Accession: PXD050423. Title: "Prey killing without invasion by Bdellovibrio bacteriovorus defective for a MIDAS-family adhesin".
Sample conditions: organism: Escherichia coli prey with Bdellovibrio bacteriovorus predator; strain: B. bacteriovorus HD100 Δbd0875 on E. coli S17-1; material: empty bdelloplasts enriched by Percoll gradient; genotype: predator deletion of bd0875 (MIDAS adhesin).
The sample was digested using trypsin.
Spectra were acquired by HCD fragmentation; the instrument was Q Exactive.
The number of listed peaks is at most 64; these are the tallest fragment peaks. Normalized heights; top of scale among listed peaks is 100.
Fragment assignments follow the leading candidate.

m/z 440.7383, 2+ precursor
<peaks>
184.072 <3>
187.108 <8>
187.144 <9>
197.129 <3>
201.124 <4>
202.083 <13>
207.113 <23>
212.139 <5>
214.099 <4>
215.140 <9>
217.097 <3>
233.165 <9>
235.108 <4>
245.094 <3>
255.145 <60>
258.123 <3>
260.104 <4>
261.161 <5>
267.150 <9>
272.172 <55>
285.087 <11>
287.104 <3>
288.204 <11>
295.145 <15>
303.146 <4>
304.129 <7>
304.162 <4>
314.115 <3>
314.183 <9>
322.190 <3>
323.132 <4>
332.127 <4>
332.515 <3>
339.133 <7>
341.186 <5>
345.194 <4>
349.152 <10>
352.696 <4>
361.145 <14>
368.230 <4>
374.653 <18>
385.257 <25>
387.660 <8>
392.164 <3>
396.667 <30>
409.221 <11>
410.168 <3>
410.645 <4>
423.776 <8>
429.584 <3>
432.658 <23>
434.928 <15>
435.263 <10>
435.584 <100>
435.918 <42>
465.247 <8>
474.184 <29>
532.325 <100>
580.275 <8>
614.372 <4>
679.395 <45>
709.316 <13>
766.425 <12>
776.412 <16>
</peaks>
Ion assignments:
184.072	b2-H2O
202.083	b2
255.145	y2-NH3
272.172	y2
332.127	b3-NH3
349.152	b3
368.230	y3-NH3
385.257	y3
532.325	y4
679.395	y5
766.425	y6
Leading candidate: NSFFIPR
Confidence: 99%
PTMs: none
Intensity explained: 37%
Cleavages seen: 5 of 6
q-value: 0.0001
Measured neutral mass: 879.462 Da